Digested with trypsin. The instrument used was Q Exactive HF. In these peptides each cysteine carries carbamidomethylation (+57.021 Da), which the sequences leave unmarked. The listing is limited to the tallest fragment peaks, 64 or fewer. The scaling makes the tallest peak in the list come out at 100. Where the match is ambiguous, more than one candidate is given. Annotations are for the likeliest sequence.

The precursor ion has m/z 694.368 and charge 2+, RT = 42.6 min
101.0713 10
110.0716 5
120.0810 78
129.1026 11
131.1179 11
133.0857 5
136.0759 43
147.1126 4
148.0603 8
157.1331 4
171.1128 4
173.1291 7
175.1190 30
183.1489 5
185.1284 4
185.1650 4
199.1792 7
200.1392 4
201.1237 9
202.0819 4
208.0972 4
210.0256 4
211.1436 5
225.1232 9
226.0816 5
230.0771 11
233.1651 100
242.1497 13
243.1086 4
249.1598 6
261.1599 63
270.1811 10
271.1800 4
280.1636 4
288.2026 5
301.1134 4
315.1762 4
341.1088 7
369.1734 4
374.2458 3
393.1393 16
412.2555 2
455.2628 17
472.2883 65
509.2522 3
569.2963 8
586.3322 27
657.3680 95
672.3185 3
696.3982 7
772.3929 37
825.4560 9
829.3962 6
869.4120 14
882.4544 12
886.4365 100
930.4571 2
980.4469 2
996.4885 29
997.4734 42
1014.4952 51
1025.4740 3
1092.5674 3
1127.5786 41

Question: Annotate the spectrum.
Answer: {"101.0713": "Q immonium", "120.0810": "F immonium", "173.1291": "int. SI-CO", "175.1190": "y1", "201.1237": "int. SI", "202.0819": "int. ND-CO", "230.0771": "int. ND", "233.1651": "a2", "242.1497": "int. LQ", "243.1086": "int. QN", "261.1599": "b2", "271.1800": "y2-NH3", "288.2026": "y2", "301.1134": "int. NDA", "374.2458": "b3", "455.2628": "y4-NH3", "472.2883": "y4", "586.3322": "y5", "657.3680": "y6", "772.3929": "y7", "869.4120": "y8-NH3", "886.4365": "y8", "996.4885": "b9-NH3", "997.4734": "y9-NH3", "1014.4952": "y9", "1127.5786": "y10"}

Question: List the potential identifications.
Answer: FLLQNDANPSIR
Certainty: 0.99

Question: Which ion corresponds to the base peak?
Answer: What appears at m/z 233.1651 is a2, namely the first 2 residues (FL), charge 1+, minus CO.

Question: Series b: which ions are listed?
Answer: b2 and b3.